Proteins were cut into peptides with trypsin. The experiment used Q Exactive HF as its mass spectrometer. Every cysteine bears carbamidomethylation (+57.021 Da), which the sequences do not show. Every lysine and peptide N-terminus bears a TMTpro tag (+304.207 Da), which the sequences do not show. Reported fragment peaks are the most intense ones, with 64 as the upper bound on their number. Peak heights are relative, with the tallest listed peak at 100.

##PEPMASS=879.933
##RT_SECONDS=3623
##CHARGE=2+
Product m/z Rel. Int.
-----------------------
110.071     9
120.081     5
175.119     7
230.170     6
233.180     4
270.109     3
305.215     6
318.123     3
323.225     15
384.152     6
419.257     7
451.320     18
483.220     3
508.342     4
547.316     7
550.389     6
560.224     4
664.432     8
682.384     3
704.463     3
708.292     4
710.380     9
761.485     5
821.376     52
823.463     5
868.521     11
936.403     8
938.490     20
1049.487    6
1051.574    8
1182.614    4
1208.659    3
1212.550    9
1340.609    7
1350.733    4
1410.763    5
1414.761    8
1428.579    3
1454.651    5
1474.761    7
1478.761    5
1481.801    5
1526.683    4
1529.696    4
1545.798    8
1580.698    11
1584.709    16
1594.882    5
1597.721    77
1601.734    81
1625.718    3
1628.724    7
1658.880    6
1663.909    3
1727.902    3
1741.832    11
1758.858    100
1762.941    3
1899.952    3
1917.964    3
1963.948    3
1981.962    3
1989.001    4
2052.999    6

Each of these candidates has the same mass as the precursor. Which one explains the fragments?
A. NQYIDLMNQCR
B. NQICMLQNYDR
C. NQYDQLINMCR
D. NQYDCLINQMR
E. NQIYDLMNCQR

Choice A, NQYIDLMNQCR. Matched b and y ions per candidate: 14 for A, 5 for B, 7 for C, 7 for D and 12 for E.

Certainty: 99%
What each peak is:
y1 175.119
intact tag 305.215
y2-NH3 318.123
b1 419.257
b2 547.316
y4-NH3 560.224
a3 682.384
y5 708.292
b3 710.380
y6 821.376
b4 823.463
y7 936.403
b5 938.490
y8 1049.487
b6 1051.574
b7 1182.614
y9 1212.550
y10 1340.609
precursor 1758.858